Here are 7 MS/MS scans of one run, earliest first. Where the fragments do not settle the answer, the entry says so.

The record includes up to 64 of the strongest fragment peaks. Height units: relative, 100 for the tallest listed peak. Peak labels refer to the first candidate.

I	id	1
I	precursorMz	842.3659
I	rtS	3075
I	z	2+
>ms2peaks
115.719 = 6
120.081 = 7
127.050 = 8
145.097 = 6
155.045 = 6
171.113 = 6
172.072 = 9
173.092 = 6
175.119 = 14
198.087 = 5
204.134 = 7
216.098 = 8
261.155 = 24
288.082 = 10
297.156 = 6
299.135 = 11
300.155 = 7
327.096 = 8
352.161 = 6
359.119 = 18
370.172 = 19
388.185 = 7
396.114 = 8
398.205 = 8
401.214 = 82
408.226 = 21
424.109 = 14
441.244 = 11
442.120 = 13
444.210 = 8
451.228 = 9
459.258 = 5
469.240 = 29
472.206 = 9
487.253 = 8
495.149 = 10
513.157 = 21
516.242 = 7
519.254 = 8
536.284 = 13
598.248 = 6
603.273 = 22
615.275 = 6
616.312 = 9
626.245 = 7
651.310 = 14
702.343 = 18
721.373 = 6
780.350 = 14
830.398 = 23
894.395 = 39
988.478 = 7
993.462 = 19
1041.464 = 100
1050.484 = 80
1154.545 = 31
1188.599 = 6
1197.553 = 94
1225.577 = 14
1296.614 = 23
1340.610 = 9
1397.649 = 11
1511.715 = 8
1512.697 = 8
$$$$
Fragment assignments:
mz,ion
204.134,y2 +GK
261.155,y3 +G
408.226,y4 +F
536.284,y5 +Q
651.310,y6 +D
780.350,y7 +E
894.395,y8 +N
1041.464,y9 +F
1154.545,y10 +I
1225.577,y11 +A
1340.610,y12 +D
172.072,b2 +GN
519.254,y5-NH3
155.045,b2-NH3
327.096,b4-NH3
442.120,b5-NH3
513.157,b6-NH3
626.245,b7-NH3
288.082,int N[Deamidated]GD
300.155,int DAI
359.119,int NED
120.081,Imm-F
Match: GNN[Deamidated]GDAIFNEDQFGGK, probability 85%

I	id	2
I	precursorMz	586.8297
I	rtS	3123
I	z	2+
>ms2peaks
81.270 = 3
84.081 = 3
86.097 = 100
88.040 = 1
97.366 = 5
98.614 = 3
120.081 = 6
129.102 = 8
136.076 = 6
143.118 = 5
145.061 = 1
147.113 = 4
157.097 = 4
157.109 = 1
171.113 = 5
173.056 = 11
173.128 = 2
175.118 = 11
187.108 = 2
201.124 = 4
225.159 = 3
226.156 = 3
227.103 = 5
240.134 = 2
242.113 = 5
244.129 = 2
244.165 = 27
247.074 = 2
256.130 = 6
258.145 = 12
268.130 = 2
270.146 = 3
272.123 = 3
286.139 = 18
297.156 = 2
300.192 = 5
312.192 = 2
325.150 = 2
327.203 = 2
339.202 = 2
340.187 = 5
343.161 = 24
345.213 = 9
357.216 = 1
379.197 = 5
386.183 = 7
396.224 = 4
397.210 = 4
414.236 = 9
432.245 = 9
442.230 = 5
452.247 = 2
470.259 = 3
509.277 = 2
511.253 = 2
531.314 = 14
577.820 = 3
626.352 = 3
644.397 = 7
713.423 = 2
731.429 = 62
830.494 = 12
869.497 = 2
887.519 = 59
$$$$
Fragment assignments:
mz,ion
147.113,y1 +K
244.165,y2 +P
345.213,y3 +T
432.245,y4 +S
531.314,y5 +V
644.397,y6 +I
731.429,y7 +S
830.494,y8 +V
887.519,y9 +G
173.056,b2 +N[Deamidated]G
286.139,b3 +L
343.161,b4 +G
442.230,b5 +V
129.102,y1-H2O
226.156,y2-H2O
327.203,y3-H2O
414.236,y4-H2O
713.423,y7-H2O
357.216,y7-H2O++
268.130,b3-H2O
325.150,b4-H2O
511.253,b6-H2O
88.040,a1
145.061,a2
258.145,a3
577.820,p-H2O++
143.118,int GL-CO
157.097,int GV
171.113,int GL
173.128,int SI-CO
187.108,int VS
201.124,int SI
244.129,int GVS
300.192,int VSI
84.081,Imm-K-NH3
86.097,Imm-L/I
Match: N[Deamidated]GLGVSIVSTPK, probability 99%

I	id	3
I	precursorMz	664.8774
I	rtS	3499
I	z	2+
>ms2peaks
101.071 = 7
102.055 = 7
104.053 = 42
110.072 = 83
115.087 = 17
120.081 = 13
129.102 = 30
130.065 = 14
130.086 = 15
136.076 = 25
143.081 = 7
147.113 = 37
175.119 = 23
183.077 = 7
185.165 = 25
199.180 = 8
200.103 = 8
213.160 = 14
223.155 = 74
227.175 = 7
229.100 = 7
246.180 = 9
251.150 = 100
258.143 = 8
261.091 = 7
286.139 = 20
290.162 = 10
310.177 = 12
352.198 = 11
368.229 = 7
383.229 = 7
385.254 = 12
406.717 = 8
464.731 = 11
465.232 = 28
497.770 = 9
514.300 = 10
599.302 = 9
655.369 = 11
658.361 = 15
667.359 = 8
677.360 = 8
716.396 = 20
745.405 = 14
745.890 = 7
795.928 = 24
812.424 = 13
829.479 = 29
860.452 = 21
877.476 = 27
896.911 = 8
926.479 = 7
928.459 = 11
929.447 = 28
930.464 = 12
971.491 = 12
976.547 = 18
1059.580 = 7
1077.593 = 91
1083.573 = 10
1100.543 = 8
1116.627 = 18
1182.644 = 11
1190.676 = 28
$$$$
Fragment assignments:
mz,ion
175.119,y1 +R
385.254,y3 +PL
514.300,y4 +E
677.360,y5 +Y
877.476,y7 +SL
976.547,y8 +V
1077.593,y9 +T
1190.676,y10 +L
251.150,b2 +HL
352.198,b3 +T
368.229,y3-NH3
860.452,y7-NH3
1059.580,y9-H2O
223.155,a2
655.369,p-H2O++
102.055,Imm-E
110.072,Imm-H
136.076,Imm-Y
Match: HLTVSLYEPLR selected as M+1, probability 90%

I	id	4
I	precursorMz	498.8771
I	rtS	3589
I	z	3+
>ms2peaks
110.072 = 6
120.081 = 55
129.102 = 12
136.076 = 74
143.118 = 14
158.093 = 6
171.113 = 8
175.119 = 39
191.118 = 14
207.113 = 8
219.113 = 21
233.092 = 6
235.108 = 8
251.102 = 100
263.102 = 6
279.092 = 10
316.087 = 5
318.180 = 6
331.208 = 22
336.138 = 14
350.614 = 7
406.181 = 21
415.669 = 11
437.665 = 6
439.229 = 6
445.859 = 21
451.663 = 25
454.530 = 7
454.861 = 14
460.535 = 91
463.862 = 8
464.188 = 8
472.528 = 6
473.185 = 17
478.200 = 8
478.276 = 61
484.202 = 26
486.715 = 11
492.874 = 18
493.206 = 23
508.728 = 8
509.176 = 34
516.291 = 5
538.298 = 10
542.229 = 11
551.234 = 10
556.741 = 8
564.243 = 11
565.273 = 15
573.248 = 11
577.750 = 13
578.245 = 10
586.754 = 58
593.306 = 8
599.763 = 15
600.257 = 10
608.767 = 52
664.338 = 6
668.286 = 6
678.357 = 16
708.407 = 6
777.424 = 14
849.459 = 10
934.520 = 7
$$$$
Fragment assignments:
mz,ion
175.119,y1 +R
331.208,y3 +GV
478.276,y4 +F
593.306,y5 +D
664.338,y6 +A
573.248,y10++
608.767,y11++ +A
406.181,y11+++
460.535,y12+++ +Y
158.093,y1-NH3
564.243,y10-H2O++
599.763,y11-H2O++
600.257,y11-NH3++
251.102,a2
492.874,p-H2O+++
493.206,p-NH3+++
207.113,int YA-CO
235.108,int YA
263.102,int DF
120.081,Imm-F
136.076,Imm-Y
Match: DYAENVTADFGVR with a calcium ion in place of two protons (+37.947 Da); the site is not settled, probability 90%

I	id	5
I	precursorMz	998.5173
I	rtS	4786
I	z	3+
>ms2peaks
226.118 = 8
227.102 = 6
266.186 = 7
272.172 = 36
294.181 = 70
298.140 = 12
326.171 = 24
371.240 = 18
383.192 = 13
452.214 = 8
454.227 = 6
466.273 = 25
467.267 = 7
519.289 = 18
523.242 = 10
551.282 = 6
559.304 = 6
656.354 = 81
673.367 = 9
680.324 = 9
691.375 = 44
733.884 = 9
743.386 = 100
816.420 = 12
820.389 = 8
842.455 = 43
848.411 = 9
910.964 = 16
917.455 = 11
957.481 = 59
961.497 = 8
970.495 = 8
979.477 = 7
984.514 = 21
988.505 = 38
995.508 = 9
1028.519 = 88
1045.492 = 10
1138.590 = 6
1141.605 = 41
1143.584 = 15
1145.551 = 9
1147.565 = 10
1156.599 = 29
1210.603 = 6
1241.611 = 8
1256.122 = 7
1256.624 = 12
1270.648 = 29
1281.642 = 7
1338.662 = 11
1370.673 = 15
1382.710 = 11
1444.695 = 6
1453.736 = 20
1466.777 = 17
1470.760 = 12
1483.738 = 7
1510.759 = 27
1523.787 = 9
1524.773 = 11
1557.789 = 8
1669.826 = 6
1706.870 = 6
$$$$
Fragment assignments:
mz,ion
272.172,y2 +PR
371.240,y3 +V
559.304,y5 +GM
656.354,y6 +P
743.386,y7 +S
842.455,y8 +V
957.481,y9 +D
1028.519,y10 +A
1141.605,y11 +I
1270.648,y12 +E
1466.777,y14 +PV
733.884,y14++
1523.787,y15 +G
910.964,y18++ +PEA
691.375,b7
988.505,b10 +PEA
673.367,b7-H2O
970.495,b10-H2O
226.118,int PQ
227.102,int PE
294.181,int PPV
298.140,int PEA
326.171,int PVE
383.192,int GPVE
452.214,int PQPE
519.289,int PPVPQ
551.282,int PEAGPV
Match: ATPPVPQPEAP[Oxidation]APEAGPVEIADVSPGMVPR selected as M+1, probability 40% / ATPPVPQPEAPAP[Oxidation]EAGPVEIADVSPGMVPR selected as M+1, probability 35% / ATPPVPQPEAPAPEAGP[Oxidation]VEIADVSPGMVPR selected as M+1, probability 10%
These differ only in where the modification sits.

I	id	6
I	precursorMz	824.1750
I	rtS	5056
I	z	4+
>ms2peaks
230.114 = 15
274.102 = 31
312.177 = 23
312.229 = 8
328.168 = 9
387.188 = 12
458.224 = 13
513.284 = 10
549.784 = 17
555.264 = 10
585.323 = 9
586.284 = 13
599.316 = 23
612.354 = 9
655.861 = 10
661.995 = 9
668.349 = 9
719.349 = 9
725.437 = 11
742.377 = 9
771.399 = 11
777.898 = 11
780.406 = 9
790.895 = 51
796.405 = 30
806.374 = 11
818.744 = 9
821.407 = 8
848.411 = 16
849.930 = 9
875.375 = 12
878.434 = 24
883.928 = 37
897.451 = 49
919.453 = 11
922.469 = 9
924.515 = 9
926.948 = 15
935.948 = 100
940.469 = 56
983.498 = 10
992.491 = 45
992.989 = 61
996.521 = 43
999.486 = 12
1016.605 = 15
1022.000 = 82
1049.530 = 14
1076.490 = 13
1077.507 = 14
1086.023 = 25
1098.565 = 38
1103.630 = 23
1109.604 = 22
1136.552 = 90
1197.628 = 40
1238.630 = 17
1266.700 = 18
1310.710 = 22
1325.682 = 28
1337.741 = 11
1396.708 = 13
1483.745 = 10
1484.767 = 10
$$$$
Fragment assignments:
mz,ion
312.177,y2 +HR
555.264,y4 +QD
668.349,y5 +L
796.405,y7 +GA
897.451,y8 +T
996.521,y9 +V
1109.604,y10 +I
1325.682,y12 +SE
1396.708,y13 +A
1483.745,y14 +S
742.377,y14++
777.898,y15++ +A
821.407,y16++ +S
849.930,y17++ +G
878.434,y18++ +G
935.948,y19++ +N[Deamidated]
992.491,y20++ +I
661.995,y20+++
274.102,b3 +TGD
387.188,b4 +L
458.224,b5 +A
586.284,b6 +Q
771.399,b8 +GK
999.486,b10 +PM
1098.565,b11 +V
549.784,b11++
1197.628,b12 +V
599.316,b12++
1310.710,b13 +L
655.861,b13++
926.948,y19-H2O++
940.469,b20-H2O++
230.114,int ASA
312.229,int VVL
328.168,int PMV
992.989,y20++ iso1
Match: TGDLAQGKPMVVLIN[Deamidated]GGSASASEIVTGALQDHR, probability 90%

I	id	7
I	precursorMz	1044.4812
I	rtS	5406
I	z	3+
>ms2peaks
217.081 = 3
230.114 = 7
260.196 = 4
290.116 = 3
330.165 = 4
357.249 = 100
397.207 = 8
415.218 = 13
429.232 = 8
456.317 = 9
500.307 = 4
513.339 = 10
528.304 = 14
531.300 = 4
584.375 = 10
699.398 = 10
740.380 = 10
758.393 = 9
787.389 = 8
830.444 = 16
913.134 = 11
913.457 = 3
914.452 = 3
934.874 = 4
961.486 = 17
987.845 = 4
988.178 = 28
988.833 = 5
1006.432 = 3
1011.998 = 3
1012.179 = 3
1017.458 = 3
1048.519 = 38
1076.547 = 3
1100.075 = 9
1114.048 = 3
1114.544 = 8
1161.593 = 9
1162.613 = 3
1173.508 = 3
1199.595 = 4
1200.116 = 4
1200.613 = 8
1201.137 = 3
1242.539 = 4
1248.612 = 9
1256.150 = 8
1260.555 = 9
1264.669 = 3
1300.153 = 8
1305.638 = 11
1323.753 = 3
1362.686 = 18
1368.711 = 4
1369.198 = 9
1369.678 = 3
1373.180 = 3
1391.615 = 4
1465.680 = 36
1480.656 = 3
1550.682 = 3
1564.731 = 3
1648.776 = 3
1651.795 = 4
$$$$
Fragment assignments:
mz,ion
260.196,y2 +LK
357.249,y3 +P
456.317,y4 +V
513.339,y5 +G
584.375,y6 +A
699.398,y7 +D
830.444,y8 +M
961.486,y9 +M
1048.519,y10 +S
1161.593,y11 +L
1248.612,y12 +S
1305.638,y13 +G
1362.686,y14 +G
1465.680,y15 +C
1564.731,y16 +V
1651.795,y17 +S
415.218,b4
528.304,b5 +I
758.393,b7 +TE
1017.458,b10 +SN[+0.9840]G
1480.656,b15
397.207,b4-H2O
740.380,b7-H2O
1173.508,b12-H2O
1260.555,b13-H2O
1391.615,b14-H2O
1550.682,b16-NH3
500.307,a5
217.081,int SE
290.116,int SMA
330.165,int SEI
429.232,int VSEI
Match: VVSEITESN[+0.9840]GSSSMASVCGGSLSMMDAGVPLK, probability 85%

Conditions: Taxonomy: Paracoccus denitrificans SD1. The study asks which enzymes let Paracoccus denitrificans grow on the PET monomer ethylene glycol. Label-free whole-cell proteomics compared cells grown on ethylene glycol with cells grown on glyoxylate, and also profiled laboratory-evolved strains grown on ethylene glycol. Sample conditions: material: cells. Protease used: trypsin. Instrument = Orbitrap Exploris 480; fragmentation = HCD.